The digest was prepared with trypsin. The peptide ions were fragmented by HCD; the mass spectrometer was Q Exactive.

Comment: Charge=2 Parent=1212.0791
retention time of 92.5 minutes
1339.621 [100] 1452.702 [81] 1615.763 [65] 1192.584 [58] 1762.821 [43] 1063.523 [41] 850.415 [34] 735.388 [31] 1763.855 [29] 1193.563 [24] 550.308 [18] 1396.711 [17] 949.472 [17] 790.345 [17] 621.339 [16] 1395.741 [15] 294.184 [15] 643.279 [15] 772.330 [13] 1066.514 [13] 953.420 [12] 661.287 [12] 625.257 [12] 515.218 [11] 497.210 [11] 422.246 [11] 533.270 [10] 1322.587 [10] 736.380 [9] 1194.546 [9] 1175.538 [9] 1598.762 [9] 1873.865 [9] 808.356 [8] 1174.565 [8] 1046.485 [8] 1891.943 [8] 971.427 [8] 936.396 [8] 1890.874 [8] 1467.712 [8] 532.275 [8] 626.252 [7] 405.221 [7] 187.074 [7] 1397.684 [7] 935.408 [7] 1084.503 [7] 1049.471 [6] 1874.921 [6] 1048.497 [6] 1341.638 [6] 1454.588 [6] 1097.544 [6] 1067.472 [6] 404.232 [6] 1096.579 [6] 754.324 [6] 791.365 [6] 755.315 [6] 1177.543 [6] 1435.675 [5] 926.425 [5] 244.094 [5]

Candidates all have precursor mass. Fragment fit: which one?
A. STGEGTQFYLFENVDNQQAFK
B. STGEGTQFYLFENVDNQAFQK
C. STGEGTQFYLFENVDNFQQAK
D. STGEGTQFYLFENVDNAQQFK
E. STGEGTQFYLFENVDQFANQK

Choose D, STGEGTQFYLFENVDNAQQFK. Matched ions (b and y): 15 for A, 15 for B, 14 for C, 17 for D and 13 for E.

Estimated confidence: very high, 99%
Peak labels: y11 (1339.62), y12 (1452.70), y13 (1615.76), y10 (1192.58), y14 (1762.82), y9 (1063.52), y7 (850.42), y6 (735.39), y4 (550.31), y8 (949.47), b8-H2O (790.35), y5 (621.34), y2 (294.18), b7-H2O (643.28), b9-H2O (953.42), b7 (661.29), b6-H2O (515.22), y3 (422.25), y4-NH3 (533.27), y11-NH3 (1322.59), y10-NH3 (1175.54), y13-NH3 (1598.76), y15-NH3 (1873.87), b8 (808.36), y10-H2O (1174.57), y9-NH3 (1046.49), b9 (971.43), y15 (1890.87), y3-NH3 (405.22), GE internal (187.07), b10 (1084.50), b10-NH3 (1067.47), y3-H2O (404.23), y12-NH3 (1435.68), EN internal (244.09)